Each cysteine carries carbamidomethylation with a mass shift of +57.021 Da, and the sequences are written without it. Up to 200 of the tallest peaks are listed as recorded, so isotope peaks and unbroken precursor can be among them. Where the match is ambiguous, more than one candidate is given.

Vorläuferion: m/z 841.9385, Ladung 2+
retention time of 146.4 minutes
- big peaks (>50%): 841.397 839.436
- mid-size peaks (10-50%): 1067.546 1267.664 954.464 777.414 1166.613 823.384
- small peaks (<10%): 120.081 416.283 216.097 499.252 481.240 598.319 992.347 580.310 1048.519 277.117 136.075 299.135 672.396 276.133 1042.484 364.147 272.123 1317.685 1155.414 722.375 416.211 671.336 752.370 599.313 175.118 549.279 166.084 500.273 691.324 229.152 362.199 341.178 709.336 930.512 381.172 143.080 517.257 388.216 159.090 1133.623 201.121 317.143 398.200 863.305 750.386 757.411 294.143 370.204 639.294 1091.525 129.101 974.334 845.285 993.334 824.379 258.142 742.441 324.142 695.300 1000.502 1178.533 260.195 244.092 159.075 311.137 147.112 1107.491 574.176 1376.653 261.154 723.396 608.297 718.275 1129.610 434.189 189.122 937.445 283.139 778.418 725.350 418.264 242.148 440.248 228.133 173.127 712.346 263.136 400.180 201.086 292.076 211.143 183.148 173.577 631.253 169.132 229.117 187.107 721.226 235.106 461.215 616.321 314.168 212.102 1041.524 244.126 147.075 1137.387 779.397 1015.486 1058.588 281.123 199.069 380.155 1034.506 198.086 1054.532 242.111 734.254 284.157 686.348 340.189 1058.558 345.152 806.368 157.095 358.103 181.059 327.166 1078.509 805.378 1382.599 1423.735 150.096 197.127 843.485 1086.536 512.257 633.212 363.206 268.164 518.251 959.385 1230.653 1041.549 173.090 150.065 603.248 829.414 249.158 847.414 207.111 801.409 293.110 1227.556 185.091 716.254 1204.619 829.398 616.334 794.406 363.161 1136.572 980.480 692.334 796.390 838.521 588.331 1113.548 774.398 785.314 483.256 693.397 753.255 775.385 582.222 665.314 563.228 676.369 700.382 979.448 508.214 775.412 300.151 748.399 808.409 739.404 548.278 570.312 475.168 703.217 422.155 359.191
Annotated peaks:
ion	m/z
y1	175.118
y4	500.273
y6	671.336
y8	839.436
y9	954.464
y10	1067.546
y11	1166.613
y12	1267.664
y14	1423.735
b2	159.075
b4	317.143
b5	416.211
b6	517.257
b7	616.321
y4-17	483.256
y7-17	725.350
y9-17	937.445
b3-18	242.111
b4-18	299.135
b5-18	398.200
b6-18	499.252
b7-18	598.319
a5	388.216
a7	588.331
internal GV-28	129.101
internal GV	157.095
internal PV-28	169.132
internal AT	173.090
internal VT-28	173.127
internal PV	197.127
internal VT	201.121
internal NP	212.102
internal ID	229.117
internal TGV	258.142
internal TGVT	359.191
Putative peptide: SATGVTVIDPAGNPVER - 0.98
Elemental formula: C71H119N21O26 | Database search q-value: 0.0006 | Organism: Schaalia odontolytica | Cleavage: one end was not made by the enzyme | Residues whose order the peaks leave open: S1-A2, P10-A11, G12-N13, P14-E16

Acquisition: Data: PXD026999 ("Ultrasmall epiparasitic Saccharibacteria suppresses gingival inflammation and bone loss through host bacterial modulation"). Organism of origin: Schaalia odontolytica. Sample details: material: cell wall; medium: brain heart infusion (BHI) broth; time: 24 h growth; extract: mutanolysin-released cell wall proteins. Enzyme used for proteolysis: trypsin. Mass spectrometer: Orbitrap Fusion.